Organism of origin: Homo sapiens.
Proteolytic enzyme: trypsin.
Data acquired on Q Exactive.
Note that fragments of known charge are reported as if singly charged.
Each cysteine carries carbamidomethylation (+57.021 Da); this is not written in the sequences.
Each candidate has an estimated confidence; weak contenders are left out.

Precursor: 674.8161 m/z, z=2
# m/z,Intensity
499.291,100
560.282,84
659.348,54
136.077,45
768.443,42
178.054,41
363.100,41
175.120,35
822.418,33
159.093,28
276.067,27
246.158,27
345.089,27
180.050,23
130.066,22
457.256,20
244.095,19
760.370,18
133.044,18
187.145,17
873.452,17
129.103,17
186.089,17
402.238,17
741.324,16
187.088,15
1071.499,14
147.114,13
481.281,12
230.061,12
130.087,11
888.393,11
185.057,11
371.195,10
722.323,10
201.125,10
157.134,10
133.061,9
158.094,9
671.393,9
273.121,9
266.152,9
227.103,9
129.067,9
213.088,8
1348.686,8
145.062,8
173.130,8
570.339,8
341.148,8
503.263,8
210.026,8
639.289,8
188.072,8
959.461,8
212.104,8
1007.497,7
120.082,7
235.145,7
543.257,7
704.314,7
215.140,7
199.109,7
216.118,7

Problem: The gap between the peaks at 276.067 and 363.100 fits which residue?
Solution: Gap: 87.033 | Match: serine (S) | Residue mass: 87.032

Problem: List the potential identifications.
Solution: CDSLLTCPPASK
Posterior probability: 0.99
Not ruled out: n/a

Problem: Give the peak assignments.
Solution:
499.29  y5
363.10  b3
276.07  b2
345.09  b3-H2O
760.37  y7
133.04  a1
873.45  y8
129.10  y1-H2O
402.24  y4
147.11  y1
481.28  y5-H2O
130.09  y1-NH3
266.15  internal-PPA

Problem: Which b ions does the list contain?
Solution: b2 and b3.

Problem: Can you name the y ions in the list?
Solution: y1, y4, y5, y7 and y8.

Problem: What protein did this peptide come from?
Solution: Spermatogenesis-associated protein 2 (SPATA2, Q9UM82), residues 398 to 409.

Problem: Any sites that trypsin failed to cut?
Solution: The peptide contains none.